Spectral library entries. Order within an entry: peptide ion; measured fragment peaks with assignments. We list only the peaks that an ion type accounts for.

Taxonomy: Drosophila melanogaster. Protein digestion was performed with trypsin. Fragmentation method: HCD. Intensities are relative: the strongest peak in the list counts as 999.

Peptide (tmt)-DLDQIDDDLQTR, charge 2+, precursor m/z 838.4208
101.071 : 167 Q immonium
112.087 : 154 R-NH3 immonium
158.092 : 337 y1-NH3
175.119 : 999 y1
230.170 : 796 intact tag
259.140 : 137 y2-NH3
276.167 : 121 y2
345.197 : 622 b1
346.088 : 248 internal DDD
517.310 : 472 y4
573.308 : 543 b3
632.336 : 263 y5
701.369 : 397 b4
747.364 : 318 y6
1331.652 : 134 y11
Match confidence: 0.99

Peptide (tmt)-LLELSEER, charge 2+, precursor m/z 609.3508
112.087 : 135 R-NH3 immonium
158.093 : 245 y1-NH3
175.119 : 999 y1
189.087 : 34 internal SE-CO
199.072 : 49 internal SE-H2O
201.124 : 38 internal LS
215.139 : 70 internal LE-CO
217.082 : 106 internal SE
230.171 : 898 intact tag
243.134 : 153 internal LE
286.151 : 42 y2-H2O
287.136 : 135 y2-NH3
304.162 : 719 y2
315.260 : 265 a1
343.255 : 419 b1
346.125 : 46 internal SEE
356.219 : 62 internal LEL
428.344 : 46 a2
433.205 : 42 y3
456.339 : 269 b2
503.212 : 51 y4-NH3
520.237 : 77 y4
557.388 : 134 a3
585.383 : 779 b3
600.347 : 58 p-H2O++
616.296 : 35 y5-NH3
633.322 : 290 y5
670.473 : 62 a4
698.467 : 333 b4
757.503 : 66 a5
762.365 : 143 y6
767.488 : 176 b5-H2O
785.499 : 282 b5
875.449 : 361 y7
886.547 : 113 a6
896.532 : 83 b6-H2O
914.542 : 185 b6
Match confidence: 0.99

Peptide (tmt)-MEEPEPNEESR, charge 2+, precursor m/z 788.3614
112.087 : 176 R-NH3 immonium
158.093 : 196 y1-NH3
175.119 : 776 y1
184.108 : 60 internal PN-CO
199.108 : 102 internal EP-CO
212.103 : 261 internal PN
227.103 : 233 internal EP
230.170 : 999 intact tag
244.093 : 69 internal NE
245.125 : 110 y2-NH3
259.092 : 68 internal EE
262.151 : 622 y2
333.216 : 237 a1
341.146 : 223 internal EPN
361.211 : 406 b1
391.194 : 254 y3
462.258 : 205 a2
470.189 : 180 internal EPNE
490.254 : 571 b2
520.236 : 84 y4
591.302 : 327 a3
617.252 : 78 y5-NH3
619.297 : 820 b3
714.304 : 178 y6-NH3
716.352 : 109 b4
731.333 : 991 y6
779.354 : 137 p-H2O++
817.398 : 339 a5
845.392 : 872 b5
940.401 : 102 y8-NH3
957.428 : 820 y8
1056.487 : 98 b7
1068.459 : 97 y9-H2O
1086.470 : 217 y9
1185.529 : 107 b8
1215.513 : 173 y10
Match confidence: 0.99

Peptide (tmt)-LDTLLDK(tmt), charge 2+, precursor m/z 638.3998
187.145 : 30 internal TL-CO
197.129 : 35 internal TL-H2O
215.140 : 30 internal TL
217.083 : 29 internal DT
230.170 : 999 intact tag
315.260 : 142 a1
343.255 : 217 b1
376.277 : 538 y1
430.288 : 29 a2
458.282 : 373 b2
491.304 : 145 y2
531.335 : 52 a3
559.330 : 210 b3
604.389 : 145 y3
629.399 : 43 p-H2O++
644.420 : 94 a4
672.415 : 219 b4
717.473 : 65 y4
757.507 : 26 a5
785.499 : 125 b5
818.521 : 171 y5
900.527 : 270 b6
933.553 : 122 y6
Match confidence: 0.99

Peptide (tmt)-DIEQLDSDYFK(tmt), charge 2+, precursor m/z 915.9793
101.071 : 29 Q immonium
120.081 : 33 F immonium
136.076 : 82 Y immonium
225.123 : 30 internal IE-H2O
229.118 : 48 internal LD
230.170 : 779 intact tag
243.134 : 27 internal IE
318.093 : 42 internal DSD
345.197 : 999 b1
353.182 : 34 internal IEQ-H2O
371.193 : 50 internal IEQ
376.275 : 202 y1
430.286 : 216 a2
458.281 : 198 b2
523.345 : 113 y2
559.329 : 98 a3
587.324 : 427 b3
686.409 : 136 y3
687.389 : 78 a4
715.383 : 224 b4
828.469 : 32 b5
888.467 : 48 y5
943.496 : 111 b6
1116.577 : 27 y7
1145.552 : 94 b8
Match confidence: 0.99